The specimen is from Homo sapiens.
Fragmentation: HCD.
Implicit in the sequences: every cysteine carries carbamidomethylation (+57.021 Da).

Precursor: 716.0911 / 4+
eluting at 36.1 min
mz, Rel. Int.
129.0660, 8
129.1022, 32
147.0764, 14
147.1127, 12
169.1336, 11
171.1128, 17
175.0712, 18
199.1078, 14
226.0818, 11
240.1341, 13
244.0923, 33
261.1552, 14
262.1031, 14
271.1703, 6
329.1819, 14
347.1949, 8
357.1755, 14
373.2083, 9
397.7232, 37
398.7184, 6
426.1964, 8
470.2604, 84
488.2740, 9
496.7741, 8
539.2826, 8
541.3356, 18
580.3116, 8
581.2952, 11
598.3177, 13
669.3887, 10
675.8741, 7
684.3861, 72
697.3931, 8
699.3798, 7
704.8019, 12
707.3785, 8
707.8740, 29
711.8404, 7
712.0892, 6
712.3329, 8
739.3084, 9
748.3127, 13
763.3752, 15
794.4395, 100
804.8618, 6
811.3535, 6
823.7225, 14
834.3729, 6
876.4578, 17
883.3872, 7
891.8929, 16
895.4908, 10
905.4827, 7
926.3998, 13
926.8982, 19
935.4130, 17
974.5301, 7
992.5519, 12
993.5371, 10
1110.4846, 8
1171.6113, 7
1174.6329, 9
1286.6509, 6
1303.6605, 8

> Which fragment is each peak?
794.4395 (y7) | 470.2604 (y4) | 397.7232 (y7^2+) | 244.0923 (b3-18) | 129.1022 (y1-18) | 926.8982 (b18-17^2+) | 175.0712 (b2) | 935.4130 (b18^2+) | 171.1128 (internal-GL) | 891.8929 (b17^2+) | 199.1078 (internal-PT) | 357.1755 (b4-18) | 147.0764 (a2) | 262.1031 (b3) | 926.3998 (b18-18^2+) | 598.3177 (y5) | 147.1127 (y1) | 581.2952 (y5-17) | 895.4908 (y8) | 373.2083 (y3) | 697.3931 (y6) | 496.7741 (y9^2+) | 580.3116 (y5-18) | 974.5301 (y9-18) | 711.8404 (prec-17^4+) | 712.0892 (prec-17^4+ 13C) | 811.3535 (b8) | 834.3729 (b16^2+)

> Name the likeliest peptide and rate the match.
1. SSSLPSHN[Deamidated]GLEKEDGQDSPTPVQPPEK - 0.95
Probable co-eluting peptide: KEANLLM[Oxidation]QNLNK [z=2] - 261.1552 (y2) | 329.1819 (b3) | 669.3887 (b6) | 763.3752 (y6) | 876.4578 (y7) | 1171.6113 (b10) | 1303.6605 (y11)